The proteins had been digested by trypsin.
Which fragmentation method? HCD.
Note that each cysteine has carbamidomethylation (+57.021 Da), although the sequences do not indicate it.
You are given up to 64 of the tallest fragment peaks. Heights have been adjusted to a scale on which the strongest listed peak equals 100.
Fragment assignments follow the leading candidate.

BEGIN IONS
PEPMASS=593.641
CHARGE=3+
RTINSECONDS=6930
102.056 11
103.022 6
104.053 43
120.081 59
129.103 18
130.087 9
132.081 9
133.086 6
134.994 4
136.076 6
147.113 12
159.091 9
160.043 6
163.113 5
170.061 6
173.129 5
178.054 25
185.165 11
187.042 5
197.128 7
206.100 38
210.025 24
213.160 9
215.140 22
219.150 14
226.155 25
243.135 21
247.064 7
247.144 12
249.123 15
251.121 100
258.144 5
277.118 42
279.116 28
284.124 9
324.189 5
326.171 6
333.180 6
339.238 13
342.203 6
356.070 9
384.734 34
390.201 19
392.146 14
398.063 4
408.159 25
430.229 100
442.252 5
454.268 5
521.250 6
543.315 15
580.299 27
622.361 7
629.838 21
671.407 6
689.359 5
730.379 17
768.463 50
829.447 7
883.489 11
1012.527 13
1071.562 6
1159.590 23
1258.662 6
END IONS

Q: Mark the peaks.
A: immonium E = 102.06, immonium M = 104.05, immonium F = 120.08, y1-H2O+ = 129.10, y1-NH3+ = 130.09, y1+ = 147.11, internal IV-CO = 185.17, internal IV = 213.16, internal EI-CO = 215.14, internal VF-CO = 219.15, internal PK = 226.16, internal EI = 243.14, internal VF = 247.14, internal FE-CO = 249.12, a2+ = 251.12, y2-H2O+ = 258.14, internal FE = 277.12, b2+ = 279.12, internal PGE = 284.12, internal EIV-H2O = 324.19, y3+ = 333.18, internal PKI = 339.24, internal EIV = 342.20, y7++ = 384.73, internal FEI = 390.20, internal FED = 392.15, b3+ = 408.16, y4+ = 430.23, y8++ = 442.25, internal DPKI = 454.27, b4+ = 521.25, y5+ = 543.32, y10++ = 580.30, y11++ = 629.84, y6+ = 671.41, y7+ = 768.46, y8+ = 883.49, y9+ = 1012.53, y10+ = 1159.59, y11+ = 1258.66

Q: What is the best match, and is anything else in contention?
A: {"MFEIVFEDPKIPGEK": "99%"}